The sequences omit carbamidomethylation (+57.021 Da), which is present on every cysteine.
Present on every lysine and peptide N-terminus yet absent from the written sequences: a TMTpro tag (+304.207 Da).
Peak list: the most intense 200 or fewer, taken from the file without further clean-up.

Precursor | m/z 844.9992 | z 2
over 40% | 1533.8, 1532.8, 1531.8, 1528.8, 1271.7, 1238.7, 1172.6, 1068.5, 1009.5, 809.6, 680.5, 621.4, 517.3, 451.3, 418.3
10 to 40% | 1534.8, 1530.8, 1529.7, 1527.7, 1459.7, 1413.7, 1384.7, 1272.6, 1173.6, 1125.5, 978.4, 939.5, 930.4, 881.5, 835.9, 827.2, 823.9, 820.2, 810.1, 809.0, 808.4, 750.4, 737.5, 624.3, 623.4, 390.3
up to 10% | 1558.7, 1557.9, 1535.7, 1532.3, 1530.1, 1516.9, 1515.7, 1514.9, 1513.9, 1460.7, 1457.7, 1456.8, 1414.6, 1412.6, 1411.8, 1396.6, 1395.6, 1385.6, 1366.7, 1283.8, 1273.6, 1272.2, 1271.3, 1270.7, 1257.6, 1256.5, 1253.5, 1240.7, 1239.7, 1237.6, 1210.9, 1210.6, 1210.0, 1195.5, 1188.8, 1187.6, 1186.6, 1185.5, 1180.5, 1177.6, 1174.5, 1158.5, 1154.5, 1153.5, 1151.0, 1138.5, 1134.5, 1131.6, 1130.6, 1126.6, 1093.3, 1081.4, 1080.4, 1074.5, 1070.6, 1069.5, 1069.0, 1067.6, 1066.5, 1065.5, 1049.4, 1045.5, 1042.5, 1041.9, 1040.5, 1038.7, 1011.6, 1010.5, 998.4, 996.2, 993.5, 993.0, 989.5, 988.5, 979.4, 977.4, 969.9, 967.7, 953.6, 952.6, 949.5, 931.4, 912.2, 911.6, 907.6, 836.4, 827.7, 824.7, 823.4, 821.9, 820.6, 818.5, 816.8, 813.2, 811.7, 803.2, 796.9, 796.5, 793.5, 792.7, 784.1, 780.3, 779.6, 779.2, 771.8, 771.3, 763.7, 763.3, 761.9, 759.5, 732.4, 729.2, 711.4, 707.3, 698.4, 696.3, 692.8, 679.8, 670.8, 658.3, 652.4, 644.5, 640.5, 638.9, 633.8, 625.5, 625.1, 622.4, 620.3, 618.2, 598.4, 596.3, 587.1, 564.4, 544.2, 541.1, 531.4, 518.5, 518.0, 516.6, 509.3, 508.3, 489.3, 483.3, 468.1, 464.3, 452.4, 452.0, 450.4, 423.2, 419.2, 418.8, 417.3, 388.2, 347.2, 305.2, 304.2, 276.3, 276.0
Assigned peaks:
451.3 y_1 +K
564.4 y_2 +L
621.4 y_3 +G
750.4 y_4 +E
881.5 y_5 +M
952.6 y_6 +A
1009.5 y_7 +G
1172.6 y_8 +Y
1271.7 y_9 +V
418.3 b_1 +I
517.3 b_2 +V
680.5 b_3 +Y
737.5 b_4 +G
808.4 b_5 +A
939.5 b_6 +M
1068.5 b_7 +E
1125.5 b_8 +G
1238.7 b_9 +L
732.4 y_4-18
390.3 a_1
489.3 a_2
652.4 a_3
835.9 p-18(2+)
622.4 y_3 iso1
953.6 y_6 iso1
1010.5 y_7 iso1
1126.6 b_8 iso1
1173.6 y_8 iso1
1239.7 b_9 iso1
Top candidate: IVYGAMEGLK
Probability correct: 0.99
Alternative assignments: none
Chemical formula: C65[13C]14H131N13[15N]4O20S
Theoretical neutral mass: 1687.9828 Da
Precursor mass error: +0.6 ppm
Matched intensity: 44%
Bonds covered: 9 of 9
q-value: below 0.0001
Measured neutral mass: 1687.984 Da

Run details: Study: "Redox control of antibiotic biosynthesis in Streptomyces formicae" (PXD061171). Species: Streptomyces formicae. Recorded for this sample: material: whole-cell biomass; medium: SFM agar; time: 5 days growth. Enzyme: trypsin. MS/MS on Orbitrap Eclipse, fragmentation by CID. Fragment masses are of low resolution, good to about 0.5 m/z.